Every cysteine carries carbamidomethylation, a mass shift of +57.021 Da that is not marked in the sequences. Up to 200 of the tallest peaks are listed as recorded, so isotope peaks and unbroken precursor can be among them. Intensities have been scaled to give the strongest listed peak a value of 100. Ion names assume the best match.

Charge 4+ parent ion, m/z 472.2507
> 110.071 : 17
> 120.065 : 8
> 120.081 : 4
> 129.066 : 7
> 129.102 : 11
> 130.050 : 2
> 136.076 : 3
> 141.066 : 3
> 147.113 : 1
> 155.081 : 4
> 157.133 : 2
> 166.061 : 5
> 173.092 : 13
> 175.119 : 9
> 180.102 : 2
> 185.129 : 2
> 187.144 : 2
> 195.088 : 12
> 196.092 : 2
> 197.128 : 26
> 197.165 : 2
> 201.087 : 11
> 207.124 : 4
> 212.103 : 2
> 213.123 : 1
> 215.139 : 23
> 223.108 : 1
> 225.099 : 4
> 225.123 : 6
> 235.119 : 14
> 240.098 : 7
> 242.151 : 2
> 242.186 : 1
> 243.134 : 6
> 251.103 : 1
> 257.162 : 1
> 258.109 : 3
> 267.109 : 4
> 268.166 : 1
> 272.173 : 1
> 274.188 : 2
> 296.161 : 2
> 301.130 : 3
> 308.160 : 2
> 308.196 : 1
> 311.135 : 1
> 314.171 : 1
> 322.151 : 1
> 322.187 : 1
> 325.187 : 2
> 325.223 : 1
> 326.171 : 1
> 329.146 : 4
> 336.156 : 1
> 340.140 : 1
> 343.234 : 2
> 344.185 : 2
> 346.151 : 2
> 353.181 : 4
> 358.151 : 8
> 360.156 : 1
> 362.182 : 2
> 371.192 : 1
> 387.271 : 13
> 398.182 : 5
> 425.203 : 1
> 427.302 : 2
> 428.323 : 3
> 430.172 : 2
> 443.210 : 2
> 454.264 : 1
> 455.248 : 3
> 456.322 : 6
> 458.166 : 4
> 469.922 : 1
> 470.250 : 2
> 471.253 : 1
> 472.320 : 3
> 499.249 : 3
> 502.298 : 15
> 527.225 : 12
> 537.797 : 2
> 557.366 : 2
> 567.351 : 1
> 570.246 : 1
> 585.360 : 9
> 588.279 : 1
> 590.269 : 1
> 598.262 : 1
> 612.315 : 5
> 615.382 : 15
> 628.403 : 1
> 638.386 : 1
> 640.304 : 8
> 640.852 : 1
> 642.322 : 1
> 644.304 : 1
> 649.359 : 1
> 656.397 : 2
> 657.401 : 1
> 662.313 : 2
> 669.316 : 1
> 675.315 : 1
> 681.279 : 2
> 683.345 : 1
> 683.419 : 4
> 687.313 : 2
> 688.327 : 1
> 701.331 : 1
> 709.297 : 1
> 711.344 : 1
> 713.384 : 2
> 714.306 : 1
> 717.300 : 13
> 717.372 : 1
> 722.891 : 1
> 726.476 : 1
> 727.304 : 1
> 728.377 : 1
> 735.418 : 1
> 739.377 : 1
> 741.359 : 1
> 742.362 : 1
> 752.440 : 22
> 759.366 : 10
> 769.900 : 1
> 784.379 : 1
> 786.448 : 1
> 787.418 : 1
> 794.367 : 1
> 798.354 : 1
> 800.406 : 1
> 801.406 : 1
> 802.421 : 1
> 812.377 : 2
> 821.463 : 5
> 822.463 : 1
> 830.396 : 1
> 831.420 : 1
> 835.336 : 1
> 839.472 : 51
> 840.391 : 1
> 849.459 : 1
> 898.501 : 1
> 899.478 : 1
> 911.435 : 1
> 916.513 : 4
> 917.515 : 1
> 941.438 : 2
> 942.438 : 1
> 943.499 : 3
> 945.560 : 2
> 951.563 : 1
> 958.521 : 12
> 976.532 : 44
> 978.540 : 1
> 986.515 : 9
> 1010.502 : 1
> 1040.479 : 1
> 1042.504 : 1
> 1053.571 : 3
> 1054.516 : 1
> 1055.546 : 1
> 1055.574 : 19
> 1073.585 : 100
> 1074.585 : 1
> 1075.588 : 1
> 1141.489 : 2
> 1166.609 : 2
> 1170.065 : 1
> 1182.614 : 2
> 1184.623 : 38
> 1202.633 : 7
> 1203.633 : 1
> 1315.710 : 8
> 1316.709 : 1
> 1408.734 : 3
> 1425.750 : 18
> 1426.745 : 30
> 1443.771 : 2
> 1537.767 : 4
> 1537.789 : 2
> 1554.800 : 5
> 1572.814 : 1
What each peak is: 1073.585 [y9]; 839.472 [y7]; 976.532 [y8]; 1184.623 [y10-18]; 1426.745 [y12-17]; 215.139 [a2]; 752.440 [y6]; 1055.574 [y9-18]; 1425.750 [y12-18]; 110.071 [H immonium]; 502.298 [y4]; 615.382 [y5]; 235.119 [internal PH]; 173.092 [internal AE-28]; 387.271 [y3]; 958.521 [y8-18]; 201.087 [internal AE]; 175.119 [y1]; 1315.710 [y11]; 240.098 [internal EQ-18]; 1202.633 [y10]; 225.123 [b2-18]; 243.134 [b2]; 821.463 [y7-18]; 1554.800 [y13-18]; 225.099 [internal HS]; 353.181 [internal EQL-18]; 329.146 [internal AEQ]; 207.124 [internal PH-28]; 258.109 [internal EQ]; 185.129 [internal LA]; 713.384 [y12-18^2]; 242.151 [internal QL]; 296.161 [b3-18]; 274.188 [y2]; 157.133 [internal LA-28]; 443.210 [b4]; 1443.771 [y12]; 371.192 [internal EQL]; 1572.814 [y13]; 741.359 [b13-18^2]; 322.151 [internal PHS]; 425.203 [b4-18]; 257.162 [y2-17]; 311.135 [internal AEQ-18]; 314.171 [b3]; 308.196 [y5^2]; 649.359 [y11-18^2]; 822.463 [y7-18 M+1]; 735.418 [y6-17]; 1316.709 [y11 M+1]; 1074.585 [y9 M+1]; 1203.633 [y10 M+1]
Interpretation: ELAEQLEPHSHLDLVR
Confidence in the match: very high, 99%
PTMs: none | Monoisotopic mass: 1884.9694 Da | Intensity explained: 64% | Bond coverage: 14 of 15 | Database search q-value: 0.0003 | Observed mass: 1884.974 Da | Residues whose order the peaks leave open: E1-L2

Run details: Proteins were digested with trypsin. Mass spectrometer: Orbitrap Exploris 480.